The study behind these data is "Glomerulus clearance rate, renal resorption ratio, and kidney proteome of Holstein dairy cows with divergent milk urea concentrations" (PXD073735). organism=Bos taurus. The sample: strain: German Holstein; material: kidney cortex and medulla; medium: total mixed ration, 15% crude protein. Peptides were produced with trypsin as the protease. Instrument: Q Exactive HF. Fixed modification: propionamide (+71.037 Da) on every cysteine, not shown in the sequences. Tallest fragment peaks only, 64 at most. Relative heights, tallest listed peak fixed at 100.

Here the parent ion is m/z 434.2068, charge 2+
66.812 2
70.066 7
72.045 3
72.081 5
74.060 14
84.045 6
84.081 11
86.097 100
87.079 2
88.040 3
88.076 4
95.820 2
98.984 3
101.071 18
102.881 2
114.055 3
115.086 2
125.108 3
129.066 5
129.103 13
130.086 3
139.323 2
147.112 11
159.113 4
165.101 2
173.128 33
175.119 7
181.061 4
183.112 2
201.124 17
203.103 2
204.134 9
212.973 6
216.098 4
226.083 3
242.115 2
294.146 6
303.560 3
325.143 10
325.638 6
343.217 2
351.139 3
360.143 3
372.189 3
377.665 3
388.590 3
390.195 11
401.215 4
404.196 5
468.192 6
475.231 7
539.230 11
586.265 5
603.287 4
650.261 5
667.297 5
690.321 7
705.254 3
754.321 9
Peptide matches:
- LSQACM[+15.9949]K [0.99]
Chemical formula: C34H62N10O12S2
Bonds covered: 6 of 6
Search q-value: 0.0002
Organism: Bos taurus
Observed mass: 866.399 Da
Order taken from the database: none
Peak assignments: 86.097: immonium L/I, 173.128: a2, 101.071: immonium Q, 201.124: b2, 129.103: y1-18, 539.230: y4, 84.081: immonium K-17, 147.112: y1, 754.321: y6, 690.321: y6-64, 475.231: y4-64, 468.192: y3, 325.638: y5-17^2, 294.146: y2, 84.045: immonium Q-17, 650.261: y5-17, 404.196: y3-64, 667.297: y5, 216.098: internal SQ, 603.287: y5-64, 130.086: y1-17, 377.665: y6^2, 183.112: b2-18